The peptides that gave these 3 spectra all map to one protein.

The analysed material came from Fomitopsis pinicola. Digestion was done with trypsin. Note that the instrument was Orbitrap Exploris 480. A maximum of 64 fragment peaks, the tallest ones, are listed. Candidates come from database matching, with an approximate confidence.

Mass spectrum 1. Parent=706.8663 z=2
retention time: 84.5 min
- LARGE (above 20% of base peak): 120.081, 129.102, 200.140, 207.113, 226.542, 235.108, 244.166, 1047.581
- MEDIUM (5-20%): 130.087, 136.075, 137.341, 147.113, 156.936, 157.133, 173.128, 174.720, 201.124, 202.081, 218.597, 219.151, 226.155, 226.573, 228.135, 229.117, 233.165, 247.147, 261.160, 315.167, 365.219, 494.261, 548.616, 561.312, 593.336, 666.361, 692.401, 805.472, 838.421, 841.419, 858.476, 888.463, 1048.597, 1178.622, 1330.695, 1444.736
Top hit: SFMGANIVVEFAK
Est. probability: 99%
Fragment annotation: 147.11 = y1, 365.22 = y3, 494.26 = y4, 593.34 = y5, 692.40 = y6, 805.47 = y7, 1047.58 = y10, 1178.62 = y11, 235.11 = b2, 129.10 = y1-H2O, 130.09 = y1-NH3, 200.14 = y2-H2O, 201.12 = y2-NH3, 207.11 = a2, 120.08 = F immonium

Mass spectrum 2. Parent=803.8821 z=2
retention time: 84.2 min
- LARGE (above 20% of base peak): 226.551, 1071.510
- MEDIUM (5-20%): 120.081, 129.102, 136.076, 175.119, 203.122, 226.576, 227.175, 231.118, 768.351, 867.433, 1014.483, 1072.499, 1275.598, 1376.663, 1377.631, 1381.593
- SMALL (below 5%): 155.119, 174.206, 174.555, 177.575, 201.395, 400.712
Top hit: VMTGFGFVEFESTR
Est. probability: 99%
Fragment annotation: 175.12 = y1, 768.35 = y6, 867.43 = y7, 1014.48 = y8, 1071.51 = y9, 1275.60 = y11, 1376.66 = y12, 231.12 = b2, 203.12 = a2, 120.08 = F immonium

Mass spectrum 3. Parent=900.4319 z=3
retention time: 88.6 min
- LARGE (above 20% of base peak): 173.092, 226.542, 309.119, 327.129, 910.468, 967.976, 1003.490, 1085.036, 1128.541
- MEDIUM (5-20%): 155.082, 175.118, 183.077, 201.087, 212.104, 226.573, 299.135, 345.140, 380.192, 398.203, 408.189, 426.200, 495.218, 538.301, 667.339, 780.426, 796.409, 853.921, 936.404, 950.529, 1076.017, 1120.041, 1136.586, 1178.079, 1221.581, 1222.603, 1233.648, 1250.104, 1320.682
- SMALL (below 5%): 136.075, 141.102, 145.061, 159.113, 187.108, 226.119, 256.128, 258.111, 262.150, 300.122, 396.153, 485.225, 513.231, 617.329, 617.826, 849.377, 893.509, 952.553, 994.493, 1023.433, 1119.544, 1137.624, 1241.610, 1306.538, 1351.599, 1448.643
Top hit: EAGSVSYADIDRDSPGEGILEYLSR
Est. probability: 99%
Fragment annotation: 175.12 = y1, 262.15 = y2, 538.30 = y4, 667.34 = y5, 780.43 = y6, 893.51 = y7, 950.53 = y8, 1136.59 = y10, 1233.65 = y11, 617.33 = y11(2+), 1320.68 = y12, 796.41 = y14(2+), 853.92 = y15(2+), 910.47 = y16(2+), 967.98 = y17(2+), 1003.49 = y18(2+), 1085.04 = y19(2+), 1128.54 = y20(2+), 1178.08 = y21(2+), 1221.58 = y22(2+), 1250.10 = y23(2+), 201.09 = b2, 258.11 = b3, 345.14 = b4, 994.49 = y18-H2O(2+), 1076.02 = y19-H2O(2+), 1119.54 = y20-H2O(2+), 1120.04 = y20-NH3(2+), 183.08 = b2-H2O, 327.13 = b4-H2O, 426.20 = b5-H2O, 513.23 = b6-H2O, 1448.64 = b14-H2O, 173.09 = a2, 145.06 = internal GS, 155.08 = internal PG, 159.11 = internal SV-CO, 187.11 = internal SV, 300.12 = internal DSP, 136.08 = Y immonium, 617.83 = y11(2+) iso1

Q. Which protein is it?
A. RRM domain-containing protein (FOMPIDRAFT_1031130, S8E2L3, Fomitopsis schrenkii).

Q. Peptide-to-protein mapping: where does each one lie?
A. VMTGFGFVEFESTR (34-47), SFMGANIVVEFAK (60-72), EAGSVSYADIDRDSPGEGILEYLSR (117-141).

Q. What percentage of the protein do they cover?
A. Coverage: 52 of 311 residues, 17%.